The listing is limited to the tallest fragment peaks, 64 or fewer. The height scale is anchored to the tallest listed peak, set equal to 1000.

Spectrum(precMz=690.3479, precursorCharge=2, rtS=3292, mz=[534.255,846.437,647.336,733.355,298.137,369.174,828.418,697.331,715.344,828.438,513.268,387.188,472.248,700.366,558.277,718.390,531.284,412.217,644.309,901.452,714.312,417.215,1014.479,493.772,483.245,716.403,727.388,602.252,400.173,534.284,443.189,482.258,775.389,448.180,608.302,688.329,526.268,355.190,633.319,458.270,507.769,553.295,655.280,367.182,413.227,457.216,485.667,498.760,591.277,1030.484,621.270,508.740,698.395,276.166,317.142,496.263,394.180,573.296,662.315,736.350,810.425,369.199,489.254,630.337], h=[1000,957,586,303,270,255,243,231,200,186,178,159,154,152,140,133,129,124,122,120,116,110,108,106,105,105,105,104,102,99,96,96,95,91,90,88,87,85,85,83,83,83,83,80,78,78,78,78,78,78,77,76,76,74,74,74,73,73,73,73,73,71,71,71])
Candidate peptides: {"TGSATLMALPAEAF": "90%"}
Mods: none
Chemical formula: C61H98N14O20S
Theoretical neutral mass: 1378.6803 Da
Bond coverage: 5 of 13
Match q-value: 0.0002
Observed mass: 1378.681 Da
Order taken from the database: T1-A4, T5-L6, P10-F14
Annotated peaks: internal PAE 298.137; b4+ 317.142; internal PAEA 369.174; internal ATLM 417.215; b6-H2O+ 513.268; b6+ 531.284; y5+ 534.255; b7-H2O+ 644.309; y6+ 647.336; b7+ 662.315; y7-H2O+ 700.366; b8-H2O+ 715.344; b8+ 733.355; b9-H2O+ 828.438; b9+ 846.437

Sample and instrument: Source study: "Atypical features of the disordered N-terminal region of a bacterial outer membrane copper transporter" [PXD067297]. organism=Caulobacter vibrioides NA1000. Conditions of this sample: strain: NA1000; medium: PYE. Protein digestion was performed with trypsin. These spectra were measured on timsTOF Pro.